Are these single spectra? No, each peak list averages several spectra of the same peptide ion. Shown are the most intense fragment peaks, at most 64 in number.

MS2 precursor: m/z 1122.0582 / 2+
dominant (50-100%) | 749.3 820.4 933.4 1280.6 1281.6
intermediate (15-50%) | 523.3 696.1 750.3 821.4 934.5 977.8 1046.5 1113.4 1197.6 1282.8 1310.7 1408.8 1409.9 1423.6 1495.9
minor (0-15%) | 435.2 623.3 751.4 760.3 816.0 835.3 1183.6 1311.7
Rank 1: VISEADGYQPHLIAPEQGYR, probable, 90%
Theoretical neutral mass: 2242.1018 Da; Explained intensity: 72%; Stretches of unproven order: V1-Y8, P15-E16, Q17-R20
Assigned peaks: 523.3 [y4]; 749.3 [y6]; 820.4 [y7]; 933.4 [y8]; 1046.5 [y9]; 1183.6 [y10]; 1280.6 [y11]; 1408.8 [y12]; 835.3 [b8]; 1197.6 [b11]; 1310.7 [b12]; 1423.6 [b13]; 750.3 [y6 13C]; 821.4 [y7 13C]; 1281.6 [y11 13C]; 1311.7 [b12 13C]; 1409.9 [y12 13C]

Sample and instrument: Material from Zea mays was analysed. Fragmentation = HCD. Fragments were measured at unit resolution, so match them within 0.5 m/z.